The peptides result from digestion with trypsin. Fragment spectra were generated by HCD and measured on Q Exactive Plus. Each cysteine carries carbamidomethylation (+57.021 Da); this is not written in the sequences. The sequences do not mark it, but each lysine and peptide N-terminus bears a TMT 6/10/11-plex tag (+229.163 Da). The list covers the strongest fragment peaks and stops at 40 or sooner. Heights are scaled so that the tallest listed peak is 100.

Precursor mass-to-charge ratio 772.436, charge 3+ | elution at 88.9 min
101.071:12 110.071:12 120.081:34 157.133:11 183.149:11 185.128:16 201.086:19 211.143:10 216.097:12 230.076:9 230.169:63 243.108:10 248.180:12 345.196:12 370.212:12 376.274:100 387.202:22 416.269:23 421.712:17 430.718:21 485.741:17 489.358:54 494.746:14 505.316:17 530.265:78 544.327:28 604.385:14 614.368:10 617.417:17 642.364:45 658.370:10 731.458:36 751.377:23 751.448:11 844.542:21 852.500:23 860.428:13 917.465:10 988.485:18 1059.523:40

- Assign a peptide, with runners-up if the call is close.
  SVQNDSQALAEVLNQLK (secure, 99%)

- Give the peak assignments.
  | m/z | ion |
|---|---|
| 376.274 | y1 |
| 489.358 | y2 |
| 617.417 | y3 |
| 731.458 | y4 |
| 844.542 | y5 |
| 416.269 | b2 |
| 544.327 | b3 |
| 658.370 | b4 |
| 860.428 | b6 |
| 988.485 | b7 |
| 1059.523 | b8 |
| 101.071 | Imm-Q |
| 230.169 | cleaved tag |

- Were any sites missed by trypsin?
  Missed cleavages: none.

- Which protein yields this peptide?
  Desmoplakin (Dsp, E9Q557), residues 723 to 739.